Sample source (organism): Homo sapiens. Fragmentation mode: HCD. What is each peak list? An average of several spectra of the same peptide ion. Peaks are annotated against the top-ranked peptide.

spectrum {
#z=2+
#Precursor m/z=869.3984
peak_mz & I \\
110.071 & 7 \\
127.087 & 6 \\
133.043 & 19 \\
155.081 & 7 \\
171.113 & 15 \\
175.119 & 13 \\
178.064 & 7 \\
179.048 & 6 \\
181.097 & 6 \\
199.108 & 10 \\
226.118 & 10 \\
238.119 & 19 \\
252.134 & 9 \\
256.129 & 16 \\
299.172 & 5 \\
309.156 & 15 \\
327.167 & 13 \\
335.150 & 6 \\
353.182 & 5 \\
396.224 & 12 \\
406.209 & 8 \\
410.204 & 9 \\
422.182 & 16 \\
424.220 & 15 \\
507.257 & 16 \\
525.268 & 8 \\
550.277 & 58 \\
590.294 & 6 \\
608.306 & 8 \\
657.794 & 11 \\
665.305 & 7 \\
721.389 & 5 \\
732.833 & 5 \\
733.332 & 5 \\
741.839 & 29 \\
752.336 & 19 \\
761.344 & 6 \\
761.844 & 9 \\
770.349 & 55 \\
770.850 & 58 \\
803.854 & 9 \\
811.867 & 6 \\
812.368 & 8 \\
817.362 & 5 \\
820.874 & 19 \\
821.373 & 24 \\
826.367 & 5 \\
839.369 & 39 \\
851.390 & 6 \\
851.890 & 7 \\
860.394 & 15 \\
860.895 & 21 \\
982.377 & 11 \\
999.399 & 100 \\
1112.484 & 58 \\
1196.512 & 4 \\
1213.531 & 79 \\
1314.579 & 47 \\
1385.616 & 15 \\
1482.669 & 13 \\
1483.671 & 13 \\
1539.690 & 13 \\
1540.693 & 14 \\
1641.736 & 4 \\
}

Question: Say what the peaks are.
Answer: 175.119: y1 +R; 335.150: y2 +C[+57.0215]; 422.182: y3 +S; 550.277: y4 +K; 665.305: y5 +D; 752.336: y6 +S; 839.369: y7 +S; 999.399: y8 +C[+57.0215]; 1112.484: y9 +I; 1213.531: y10 +T; 1314.579: y11 +T; 657.794: y11^2; 1385.616: y12 +A; 1482.669: y13 +P; 741.839: y13^2; 1539.690: y14 +G; 770.349: y14^2; 820.874: y15^2 +T; 199.108: b2 +PT; 256.129: b3 +G; 353.182: b4 +P; 424.220: b5 +A; 525.268: b6 +T; 982.377: y8-NH3; 1196.512: y10-NH3; 732.833: y13-H2O^2; 761.344: y14-H2O^2; 811.867: y15-H2O^2; 181.097: b2-H2O; 238.119: b3-H2O; 406.209: b5-H2O; 507.257: b6-H2O; 608.306: b7-H2O; 721.389: b8-H2O; 171.113: a2; 396.224: a5; 860.394: precursor-H2O^2; 127.087: internal GP-CO; 155.081: internal GP; 226.118: internal GPA; 327.167: internal TGPA; 133.043: Imm-C(cam); 733.332: y13-H2O^2 13C; 761.844: y14-H2O^2 13C; 770.850: y14^2 13C; 812.368: y15-H2O^2 13C; 821.373: y15^2 13C; 860.895: precursor-H2O^2 13C; 1483.671: y13 13C; 1540.693: y14 13C

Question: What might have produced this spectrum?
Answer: {"PTGPATTIC[+57.0215]SSDKSC[+57.0215]R": "confident, 99%"}

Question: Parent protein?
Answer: Keratin-associated protein 3-2 (KRTAP3-2, Q9BYR7), residues 12 to 27 (shared; other genes: 1).

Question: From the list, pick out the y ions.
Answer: y1, y2, y3, y4, y5, y6, y7, y8, y9, y10, y11, y12, y13, y14 and y15.